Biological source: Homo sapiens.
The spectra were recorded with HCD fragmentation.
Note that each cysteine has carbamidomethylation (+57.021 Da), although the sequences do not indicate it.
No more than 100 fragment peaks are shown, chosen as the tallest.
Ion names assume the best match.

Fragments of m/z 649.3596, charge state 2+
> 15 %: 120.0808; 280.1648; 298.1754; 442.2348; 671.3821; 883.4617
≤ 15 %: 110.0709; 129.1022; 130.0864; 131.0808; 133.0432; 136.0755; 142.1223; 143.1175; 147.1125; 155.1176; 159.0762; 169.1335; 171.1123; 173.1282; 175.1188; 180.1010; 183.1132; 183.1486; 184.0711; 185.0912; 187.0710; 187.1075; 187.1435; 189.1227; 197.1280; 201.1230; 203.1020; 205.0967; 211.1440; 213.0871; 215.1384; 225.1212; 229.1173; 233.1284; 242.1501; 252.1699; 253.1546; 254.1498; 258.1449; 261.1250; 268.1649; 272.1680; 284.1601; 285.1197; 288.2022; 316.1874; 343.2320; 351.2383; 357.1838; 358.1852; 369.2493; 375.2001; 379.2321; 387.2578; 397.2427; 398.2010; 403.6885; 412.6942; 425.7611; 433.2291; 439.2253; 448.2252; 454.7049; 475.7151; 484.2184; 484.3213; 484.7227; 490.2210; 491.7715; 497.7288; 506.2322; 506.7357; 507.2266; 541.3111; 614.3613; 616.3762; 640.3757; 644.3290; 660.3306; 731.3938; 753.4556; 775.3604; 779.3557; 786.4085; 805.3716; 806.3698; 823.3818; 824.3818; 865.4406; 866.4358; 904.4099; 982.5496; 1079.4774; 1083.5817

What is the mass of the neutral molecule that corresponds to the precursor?
1296.705 Da, found by subtracting 1.00728 from the m/z and multiplying the difference by 2.

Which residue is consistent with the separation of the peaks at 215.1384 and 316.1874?
The two peaks differ by 101.0490; this matches threonine (T), residue mass 101.0477.

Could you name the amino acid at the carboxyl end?
Arginine (R).

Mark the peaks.
173.1282 = int. TV-CO, 175.1188 = y1, 183.1132 = int. TV-H2O, 185.0912 = int. PD-CO, 187.1435 = a2, 197.1280 = b2-H2O, 201.1230 = int. TV, 203.1020 = int. TT, 213.0871 = int. PD, 215.1384 = b2, 242.1501 = int. QL, 288.2022 = y2, 298.1754 = b3-H2O, 316.1874 = b3, 397.2427 = b4-H2O, 433.2291 = y8-H2O++, 442.2348 = y8++, 491.7715 = y9++, 614.3613 = y5, 671.3821 = y6, 786.4085 = y7, 866.4358 = y8-NH3, 883.4617 = y8, 1083.5817 = y10

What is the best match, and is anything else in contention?
LTTVPDGPTQLR
Confidence: 0.99

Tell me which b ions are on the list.
b2 and b3.